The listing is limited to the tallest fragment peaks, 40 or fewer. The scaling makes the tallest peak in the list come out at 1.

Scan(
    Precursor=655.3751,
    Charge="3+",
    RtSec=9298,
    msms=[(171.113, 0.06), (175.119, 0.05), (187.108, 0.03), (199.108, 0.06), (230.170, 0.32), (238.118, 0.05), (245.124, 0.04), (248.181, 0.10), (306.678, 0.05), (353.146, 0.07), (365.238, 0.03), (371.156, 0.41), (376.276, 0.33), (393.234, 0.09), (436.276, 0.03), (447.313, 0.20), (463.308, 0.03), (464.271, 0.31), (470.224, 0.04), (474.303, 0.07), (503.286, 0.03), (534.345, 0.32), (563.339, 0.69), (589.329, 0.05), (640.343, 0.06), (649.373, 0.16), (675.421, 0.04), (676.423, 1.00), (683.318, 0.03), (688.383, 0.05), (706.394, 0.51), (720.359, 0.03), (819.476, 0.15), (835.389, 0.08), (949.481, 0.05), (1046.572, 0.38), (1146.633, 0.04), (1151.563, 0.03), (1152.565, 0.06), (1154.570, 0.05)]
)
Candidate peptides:
* (+229.16)-YAVLPTGDVIGDSAK(+229.16) [near certain]
Formula: C83[13C]8H148N18[15N]2O27
Calculated monoisotopic mass: 1963.1032 Da
Error: +0.1 ppm
Backbone bonds with an ion: 11 of 14
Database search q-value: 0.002
Protein match: Alpha-2-macroglobulin (A2M, P01023)
Neutral mass: 1963.103 Da
Termini: one end was not made by the enzyme
What each peak is: 376.276 [y1], 447.313 [y2], 534.345 [y3], 649.373 [y4], 706.394 [y5], 819.476 [y6], 393.234 [b1], 464.271 [b2], 563.339 [b3], 676.423 [b4], 1046.572 [b8], 688.383 [y5-H2O], 365.238 [a1], 436.276 [a2], 171.113 [internal AV], 199.108 [internal PT], 371.156 [internal PTGD], 470.224 [internal PTGDV], 230.170 [intact tag]

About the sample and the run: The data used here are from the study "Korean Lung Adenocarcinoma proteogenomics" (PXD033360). Organism: Homo sapiens. Sample conditions: material: lung tissue; clinical group: never-smoker lung adenocarcinoma without EGFR or ALK alteration; extract: tryptic peptides, high-pH reversed-phase fraction, global proteome; fraction: 23. The digest was prepared with trypsin. MS/MS on Q Exactive, fragmentation by HCD.